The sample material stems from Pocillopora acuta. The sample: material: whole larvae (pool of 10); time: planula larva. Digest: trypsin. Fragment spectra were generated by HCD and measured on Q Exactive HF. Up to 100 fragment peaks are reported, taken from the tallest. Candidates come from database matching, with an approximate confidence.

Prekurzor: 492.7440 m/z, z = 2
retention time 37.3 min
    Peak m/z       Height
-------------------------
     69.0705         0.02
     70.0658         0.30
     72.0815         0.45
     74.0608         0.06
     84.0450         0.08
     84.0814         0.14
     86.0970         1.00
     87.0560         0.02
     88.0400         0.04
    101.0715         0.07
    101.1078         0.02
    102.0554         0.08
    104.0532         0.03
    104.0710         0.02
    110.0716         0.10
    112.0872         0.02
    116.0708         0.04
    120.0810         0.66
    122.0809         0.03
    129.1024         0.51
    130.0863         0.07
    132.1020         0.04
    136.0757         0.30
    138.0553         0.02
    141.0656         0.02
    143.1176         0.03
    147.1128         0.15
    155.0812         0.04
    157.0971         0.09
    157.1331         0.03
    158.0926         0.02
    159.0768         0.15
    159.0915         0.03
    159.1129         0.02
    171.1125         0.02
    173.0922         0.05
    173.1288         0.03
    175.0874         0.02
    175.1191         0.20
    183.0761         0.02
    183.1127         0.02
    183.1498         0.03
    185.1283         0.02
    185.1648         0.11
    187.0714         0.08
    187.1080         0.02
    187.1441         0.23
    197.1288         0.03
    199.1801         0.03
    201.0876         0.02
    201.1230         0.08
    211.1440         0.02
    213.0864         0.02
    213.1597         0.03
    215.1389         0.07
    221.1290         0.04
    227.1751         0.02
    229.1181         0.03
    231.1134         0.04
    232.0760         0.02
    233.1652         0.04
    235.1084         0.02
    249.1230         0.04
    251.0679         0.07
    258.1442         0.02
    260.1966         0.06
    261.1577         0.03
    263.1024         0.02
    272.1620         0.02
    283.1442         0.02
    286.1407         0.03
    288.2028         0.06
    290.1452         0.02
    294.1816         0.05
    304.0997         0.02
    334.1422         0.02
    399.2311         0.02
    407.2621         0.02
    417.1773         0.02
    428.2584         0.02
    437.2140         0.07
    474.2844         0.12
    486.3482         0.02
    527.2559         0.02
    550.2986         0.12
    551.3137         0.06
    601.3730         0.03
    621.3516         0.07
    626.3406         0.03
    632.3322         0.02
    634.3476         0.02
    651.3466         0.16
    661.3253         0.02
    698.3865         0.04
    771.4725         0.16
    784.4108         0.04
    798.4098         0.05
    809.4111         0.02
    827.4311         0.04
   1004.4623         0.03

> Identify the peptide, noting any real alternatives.
#1 DAFTLFDR | 0.99

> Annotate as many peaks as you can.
[(74.0608, "Imm-T"), (86.0970, "Imm-L/I"), (88.0400, "a1"), (112.0872, "Imm-R-NH3"), (120.0810, "Imm-F"), (158.0926, "y1-NH3"), (159.0768, "a2"), (175.1191, "y1"), (187.0714, "b2"), (290.1452, "y2"), (334.1422, "b3"), (417.1773, "b4-H2O"), (437.2140, "y3"), (550.2986, "y4"), (651.3466, "y5"), (798.4098, "y6")]

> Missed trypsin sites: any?
No missed cleavages.